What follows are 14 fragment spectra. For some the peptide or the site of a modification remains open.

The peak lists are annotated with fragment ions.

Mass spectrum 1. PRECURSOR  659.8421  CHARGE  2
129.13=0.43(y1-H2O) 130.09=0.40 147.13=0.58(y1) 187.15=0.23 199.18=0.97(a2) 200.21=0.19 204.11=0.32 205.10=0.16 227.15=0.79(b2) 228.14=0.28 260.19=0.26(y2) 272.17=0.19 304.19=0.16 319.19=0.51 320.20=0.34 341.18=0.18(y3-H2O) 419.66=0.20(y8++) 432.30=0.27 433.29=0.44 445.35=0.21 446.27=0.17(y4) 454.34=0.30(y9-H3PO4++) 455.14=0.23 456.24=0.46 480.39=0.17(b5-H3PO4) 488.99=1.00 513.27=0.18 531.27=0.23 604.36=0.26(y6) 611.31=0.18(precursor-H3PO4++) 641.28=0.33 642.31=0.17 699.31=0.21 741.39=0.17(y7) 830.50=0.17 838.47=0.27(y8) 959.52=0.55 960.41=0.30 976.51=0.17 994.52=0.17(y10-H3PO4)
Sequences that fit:
1. LLSS(ph)PHSASVLK (prob. 95%)
PTMs: phosphorylation on S4 | Share of listed intensity explained: 40% | Bonds covered: 7 of 11 | Source protein: Neuronal PAS domain-containing protein 3 (Npas3, Q9QZQ0)

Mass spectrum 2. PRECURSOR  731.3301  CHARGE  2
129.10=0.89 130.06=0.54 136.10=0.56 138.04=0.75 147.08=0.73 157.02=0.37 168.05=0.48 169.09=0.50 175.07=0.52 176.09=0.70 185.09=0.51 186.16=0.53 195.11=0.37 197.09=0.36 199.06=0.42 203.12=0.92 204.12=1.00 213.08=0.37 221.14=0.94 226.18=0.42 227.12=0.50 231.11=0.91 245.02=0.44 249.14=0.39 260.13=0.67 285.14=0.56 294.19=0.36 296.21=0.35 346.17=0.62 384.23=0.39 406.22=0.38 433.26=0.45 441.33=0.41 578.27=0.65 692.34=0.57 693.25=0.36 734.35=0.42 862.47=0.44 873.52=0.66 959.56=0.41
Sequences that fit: none found

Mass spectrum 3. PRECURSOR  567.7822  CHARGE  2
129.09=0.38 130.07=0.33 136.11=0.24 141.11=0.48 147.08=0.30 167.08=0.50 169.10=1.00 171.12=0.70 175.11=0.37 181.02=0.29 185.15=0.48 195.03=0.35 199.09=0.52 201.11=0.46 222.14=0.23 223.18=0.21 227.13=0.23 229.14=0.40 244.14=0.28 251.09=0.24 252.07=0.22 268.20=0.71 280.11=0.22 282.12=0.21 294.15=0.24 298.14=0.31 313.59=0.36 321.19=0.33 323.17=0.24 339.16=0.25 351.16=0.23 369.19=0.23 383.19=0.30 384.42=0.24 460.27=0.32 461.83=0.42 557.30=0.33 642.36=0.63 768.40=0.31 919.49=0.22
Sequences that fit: unidentified

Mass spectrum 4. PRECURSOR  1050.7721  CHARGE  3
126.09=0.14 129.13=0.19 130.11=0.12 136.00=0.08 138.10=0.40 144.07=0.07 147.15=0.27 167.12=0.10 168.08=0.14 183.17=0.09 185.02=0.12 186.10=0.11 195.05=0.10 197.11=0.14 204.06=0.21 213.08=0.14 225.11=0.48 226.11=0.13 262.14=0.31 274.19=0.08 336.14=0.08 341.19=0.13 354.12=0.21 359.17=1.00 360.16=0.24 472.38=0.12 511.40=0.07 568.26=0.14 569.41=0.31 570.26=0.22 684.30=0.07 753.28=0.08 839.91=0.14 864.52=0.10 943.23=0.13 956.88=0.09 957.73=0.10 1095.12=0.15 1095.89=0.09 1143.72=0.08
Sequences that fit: not identified

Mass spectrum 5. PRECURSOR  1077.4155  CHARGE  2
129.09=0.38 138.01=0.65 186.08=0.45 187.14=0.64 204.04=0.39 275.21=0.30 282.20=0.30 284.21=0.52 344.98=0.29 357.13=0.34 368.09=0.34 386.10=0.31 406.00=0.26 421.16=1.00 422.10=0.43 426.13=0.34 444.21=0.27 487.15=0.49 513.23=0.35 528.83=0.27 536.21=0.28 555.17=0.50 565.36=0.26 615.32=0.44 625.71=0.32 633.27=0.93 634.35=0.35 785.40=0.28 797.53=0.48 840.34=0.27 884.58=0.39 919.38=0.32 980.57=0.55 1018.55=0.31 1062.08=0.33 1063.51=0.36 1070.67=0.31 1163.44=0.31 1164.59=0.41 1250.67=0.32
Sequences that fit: no peptide assigned

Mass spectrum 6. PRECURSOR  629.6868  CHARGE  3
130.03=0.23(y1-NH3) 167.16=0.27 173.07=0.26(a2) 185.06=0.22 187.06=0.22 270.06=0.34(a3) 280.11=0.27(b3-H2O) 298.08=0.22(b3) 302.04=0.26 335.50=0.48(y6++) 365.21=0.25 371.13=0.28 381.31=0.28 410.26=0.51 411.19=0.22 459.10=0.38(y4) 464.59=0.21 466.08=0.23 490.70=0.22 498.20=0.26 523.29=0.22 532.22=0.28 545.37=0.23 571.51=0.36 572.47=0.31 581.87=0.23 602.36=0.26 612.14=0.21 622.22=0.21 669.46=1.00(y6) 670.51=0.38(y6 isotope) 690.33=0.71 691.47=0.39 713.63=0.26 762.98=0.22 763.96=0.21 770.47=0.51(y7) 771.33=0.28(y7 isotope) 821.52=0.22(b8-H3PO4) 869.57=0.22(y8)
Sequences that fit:
1. LSPLPS(ph)LMVVTPLAQIK (prob. 50%)
2. LS(ph)PLPSLMVVTPLAQIK (prob. 45%)
The doubt is over which residue is modified.
Source protein: BCAS3 microtubule associated cell migration factor (Bcas3, Q8CCN5)

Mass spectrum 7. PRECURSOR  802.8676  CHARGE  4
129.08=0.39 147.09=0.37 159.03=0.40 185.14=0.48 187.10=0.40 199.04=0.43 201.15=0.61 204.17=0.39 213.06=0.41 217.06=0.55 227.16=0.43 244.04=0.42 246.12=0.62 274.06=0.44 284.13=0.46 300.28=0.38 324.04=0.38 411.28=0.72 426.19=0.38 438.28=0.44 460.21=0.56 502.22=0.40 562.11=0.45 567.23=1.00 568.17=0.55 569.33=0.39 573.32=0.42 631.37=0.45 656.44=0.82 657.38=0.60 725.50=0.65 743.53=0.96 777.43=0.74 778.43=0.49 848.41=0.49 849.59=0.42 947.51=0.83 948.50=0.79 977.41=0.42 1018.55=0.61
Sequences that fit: no confident match

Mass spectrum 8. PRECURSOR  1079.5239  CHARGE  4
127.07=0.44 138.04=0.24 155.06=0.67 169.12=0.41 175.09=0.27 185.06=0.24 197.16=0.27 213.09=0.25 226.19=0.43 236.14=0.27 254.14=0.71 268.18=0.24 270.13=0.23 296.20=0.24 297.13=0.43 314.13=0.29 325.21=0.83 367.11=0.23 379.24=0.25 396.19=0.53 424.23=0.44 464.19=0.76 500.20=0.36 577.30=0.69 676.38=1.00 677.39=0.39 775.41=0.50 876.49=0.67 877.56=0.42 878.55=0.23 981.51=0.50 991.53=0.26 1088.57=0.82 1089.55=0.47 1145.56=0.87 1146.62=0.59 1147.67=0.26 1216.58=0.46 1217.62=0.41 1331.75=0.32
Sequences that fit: none found

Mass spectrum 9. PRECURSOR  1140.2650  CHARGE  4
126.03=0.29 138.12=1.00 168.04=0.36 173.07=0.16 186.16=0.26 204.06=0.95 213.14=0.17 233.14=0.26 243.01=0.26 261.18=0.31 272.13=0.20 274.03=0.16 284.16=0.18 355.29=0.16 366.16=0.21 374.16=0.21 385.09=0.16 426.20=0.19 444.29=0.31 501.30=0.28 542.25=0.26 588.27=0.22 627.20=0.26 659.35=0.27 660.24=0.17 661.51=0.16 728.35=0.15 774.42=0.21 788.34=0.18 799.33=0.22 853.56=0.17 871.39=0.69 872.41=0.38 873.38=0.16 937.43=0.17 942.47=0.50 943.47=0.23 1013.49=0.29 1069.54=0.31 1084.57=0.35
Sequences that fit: unknown

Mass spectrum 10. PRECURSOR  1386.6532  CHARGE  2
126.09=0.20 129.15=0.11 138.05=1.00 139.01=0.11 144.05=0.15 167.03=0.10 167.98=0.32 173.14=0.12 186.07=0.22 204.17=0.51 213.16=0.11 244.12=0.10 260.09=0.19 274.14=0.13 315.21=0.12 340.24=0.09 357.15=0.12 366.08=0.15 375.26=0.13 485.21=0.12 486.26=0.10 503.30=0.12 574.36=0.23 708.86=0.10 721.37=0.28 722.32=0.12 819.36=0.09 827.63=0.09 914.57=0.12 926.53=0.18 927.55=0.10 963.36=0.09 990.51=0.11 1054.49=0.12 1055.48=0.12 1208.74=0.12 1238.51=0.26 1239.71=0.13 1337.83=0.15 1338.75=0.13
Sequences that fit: no reliable match

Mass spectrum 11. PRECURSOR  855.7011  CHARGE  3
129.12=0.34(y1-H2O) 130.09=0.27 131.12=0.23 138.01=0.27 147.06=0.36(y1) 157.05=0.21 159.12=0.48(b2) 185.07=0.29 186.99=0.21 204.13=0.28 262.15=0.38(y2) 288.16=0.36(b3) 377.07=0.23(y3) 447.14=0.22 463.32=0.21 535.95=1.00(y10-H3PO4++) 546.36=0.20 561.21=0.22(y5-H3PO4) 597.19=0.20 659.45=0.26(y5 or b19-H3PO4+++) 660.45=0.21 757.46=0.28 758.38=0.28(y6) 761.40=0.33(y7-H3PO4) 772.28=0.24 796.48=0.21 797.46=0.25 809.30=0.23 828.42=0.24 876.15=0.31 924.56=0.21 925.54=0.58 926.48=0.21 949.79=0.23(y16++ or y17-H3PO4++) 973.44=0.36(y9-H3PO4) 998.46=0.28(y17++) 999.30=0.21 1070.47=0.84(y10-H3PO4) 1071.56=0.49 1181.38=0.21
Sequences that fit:
1. TGEPSPPHDVLHEPPDTVS(ph)DDDK picked at isotope +1 (prob. 95%)
2. TGEPSPPHDVLHEPPDT(ph)VSDDDK picked at isotope +1 (prob. 5%)
The doubt is over which residue is modified.
PTMs: phosphorylation on S19 | Share of listed intensity explained: 48% | Bonds covered: 7 of 22 | Source protein: RalA-binding protein 1 (Ralbp1, Q62172)

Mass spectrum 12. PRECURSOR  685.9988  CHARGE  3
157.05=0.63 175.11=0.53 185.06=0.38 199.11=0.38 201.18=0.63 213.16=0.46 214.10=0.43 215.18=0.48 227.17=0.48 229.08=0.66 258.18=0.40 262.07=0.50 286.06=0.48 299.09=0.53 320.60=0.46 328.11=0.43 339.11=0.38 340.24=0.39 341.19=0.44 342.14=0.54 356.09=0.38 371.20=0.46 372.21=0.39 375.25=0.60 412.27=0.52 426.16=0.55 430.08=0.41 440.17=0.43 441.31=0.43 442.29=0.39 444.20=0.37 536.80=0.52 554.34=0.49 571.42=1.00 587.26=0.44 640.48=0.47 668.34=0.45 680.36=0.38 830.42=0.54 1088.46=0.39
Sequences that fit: not identified

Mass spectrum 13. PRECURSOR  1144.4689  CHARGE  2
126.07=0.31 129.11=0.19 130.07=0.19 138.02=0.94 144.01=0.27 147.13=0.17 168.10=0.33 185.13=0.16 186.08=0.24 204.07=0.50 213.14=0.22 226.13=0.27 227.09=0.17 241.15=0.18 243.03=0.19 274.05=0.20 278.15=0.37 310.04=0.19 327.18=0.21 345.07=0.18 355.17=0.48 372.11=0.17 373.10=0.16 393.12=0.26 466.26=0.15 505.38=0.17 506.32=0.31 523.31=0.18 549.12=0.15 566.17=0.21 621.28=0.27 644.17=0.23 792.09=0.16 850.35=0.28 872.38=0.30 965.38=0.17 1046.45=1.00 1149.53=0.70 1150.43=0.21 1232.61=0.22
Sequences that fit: no reliable match

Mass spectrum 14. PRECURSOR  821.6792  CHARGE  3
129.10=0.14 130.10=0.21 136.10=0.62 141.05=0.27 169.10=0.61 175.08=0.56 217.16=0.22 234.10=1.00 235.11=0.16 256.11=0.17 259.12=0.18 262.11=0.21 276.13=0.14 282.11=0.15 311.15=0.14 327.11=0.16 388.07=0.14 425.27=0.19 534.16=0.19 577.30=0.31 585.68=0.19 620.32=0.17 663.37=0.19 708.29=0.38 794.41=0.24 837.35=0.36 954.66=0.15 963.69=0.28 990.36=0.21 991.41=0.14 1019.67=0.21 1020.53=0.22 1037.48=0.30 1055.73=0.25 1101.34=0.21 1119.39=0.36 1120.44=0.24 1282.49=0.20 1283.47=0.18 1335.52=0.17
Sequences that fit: unknown

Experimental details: Sample: Mus musculus. Spectra from Orbitrap Fusion Lumos. Expect fragment mass errors of up to 0.5 m/z.